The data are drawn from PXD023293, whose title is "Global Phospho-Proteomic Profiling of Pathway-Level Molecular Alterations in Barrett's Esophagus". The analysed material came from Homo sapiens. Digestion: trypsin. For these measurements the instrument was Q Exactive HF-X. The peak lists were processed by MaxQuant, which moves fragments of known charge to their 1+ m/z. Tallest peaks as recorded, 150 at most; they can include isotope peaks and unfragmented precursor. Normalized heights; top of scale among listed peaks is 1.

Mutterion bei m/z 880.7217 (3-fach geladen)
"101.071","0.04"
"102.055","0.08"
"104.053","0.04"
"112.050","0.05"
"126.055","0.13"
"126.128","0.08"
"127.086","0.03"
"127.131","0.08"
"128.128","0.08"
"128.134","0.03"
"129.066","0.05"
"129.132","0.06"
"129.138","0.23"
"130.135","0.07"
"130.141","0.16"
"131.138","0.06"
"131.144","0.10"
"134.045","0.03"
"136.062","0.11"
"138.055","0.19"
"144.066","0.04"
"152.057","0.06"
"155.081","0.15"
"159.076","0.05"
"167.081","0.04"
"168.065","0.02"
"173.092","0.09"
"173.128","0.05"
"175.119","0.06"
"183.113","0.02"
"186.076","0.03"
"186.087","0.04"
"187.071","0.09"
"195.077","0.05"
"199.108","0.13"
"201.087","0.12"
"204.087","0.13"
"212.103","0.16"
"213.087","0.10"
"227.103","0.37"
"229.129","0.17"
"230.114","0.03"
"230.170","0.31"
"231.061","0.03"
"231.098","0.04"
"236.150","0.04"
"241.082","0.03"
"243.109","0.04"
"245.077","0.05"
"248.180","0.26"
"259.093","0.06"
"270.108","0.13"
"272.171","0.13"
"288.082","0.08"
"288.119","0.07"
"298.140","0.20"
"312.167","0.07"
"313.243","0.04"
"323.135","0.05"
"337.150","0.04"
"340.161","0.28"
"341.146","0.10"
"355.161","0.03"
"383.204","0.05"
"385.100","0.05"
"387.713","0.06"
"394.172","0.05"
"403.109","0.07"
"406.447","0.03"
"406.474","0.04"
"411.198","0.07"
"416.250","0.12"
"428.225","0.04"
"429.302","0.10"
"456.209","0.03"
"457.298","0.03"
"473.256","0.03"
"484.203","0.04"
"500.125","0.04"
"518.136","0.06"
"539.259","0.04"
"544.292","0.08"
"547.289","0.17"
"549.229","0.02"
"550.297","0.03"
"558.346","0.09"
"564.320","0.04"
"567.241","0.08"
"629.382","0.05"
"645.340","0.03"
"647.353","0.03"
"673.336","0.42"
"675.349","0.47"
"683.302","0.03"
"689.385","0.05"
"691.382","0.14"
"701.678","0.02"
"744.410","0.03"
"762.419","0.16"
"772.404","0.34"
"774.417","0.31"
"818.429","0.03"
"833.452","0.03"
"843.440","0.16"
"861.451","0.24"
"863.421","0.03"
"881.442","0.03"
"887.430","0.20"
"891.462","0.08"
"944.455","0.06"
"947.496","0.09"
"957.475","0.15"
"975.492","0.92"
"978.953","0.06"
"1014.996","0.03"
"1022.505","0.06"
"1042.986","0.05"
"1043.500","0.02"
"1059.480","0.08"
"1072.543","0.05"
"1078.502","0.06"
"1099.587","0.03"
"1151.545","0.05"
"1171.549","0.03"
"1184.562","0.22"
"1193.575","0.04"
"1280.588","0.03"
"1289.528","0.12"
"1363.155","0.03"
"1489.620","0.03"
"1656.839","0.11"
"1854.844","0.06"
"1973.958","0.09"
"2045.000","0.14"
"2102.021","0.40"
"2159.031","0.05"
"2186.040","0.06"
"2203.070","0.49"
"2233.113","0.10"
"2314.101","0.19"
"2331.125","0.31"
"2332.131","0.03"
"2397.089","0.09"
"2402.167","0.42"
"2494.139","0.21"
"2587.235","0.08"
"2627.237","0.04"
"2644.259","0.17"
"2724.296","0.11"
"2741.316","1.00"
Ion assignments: y1 +D at 134.045; y4 +K(tmt)AE at 691.382; y5 +A at 762.419; y6 +E at 891.462; y7 +M at 1022.505; y8 +E at 1151.545; y9 +E at 1280.588; b2 +(tmt)-EN at 473.256; b3 +A at 544.292; b4 +E at 673.336; b5 +V at 772.404; b6 +D at 887.430; b7 +G at 944.455; b8 +D at 1059.480; b10 +DD at 1289.528; b12 +AE at 1489.620; y2-H2O at 245.077; y5-H2O at 744.410; a4 at 645.340; immonium E at 102.055; immonium M at 104.053; whole tag at 230.170; reporter ion at 126.128; reporter ion at 127.131; reporter ion at 128.128; reporter ion at 128.134; reporter ion at 129.132; reporter ion at 129.138; reporter ion at 130.135; reporter ion at 130.141; reporter ion at 131.138; reporter ion at 131.144
ID: (tmt)-ENAEVDGDDDAEEMEAK(tmt)AED (fairly confident, 90%)
Elemental formula: C100[13C]8H168N24[15N]2O48S
Precursor error: -0.1 ppm
Matched intensity: 20%
Cleavages seen: 15 of 19
Organism: Homo sapiens
Observed mass: 2639.143 Da
Stretches of unproven order: E1-N2, K17-E19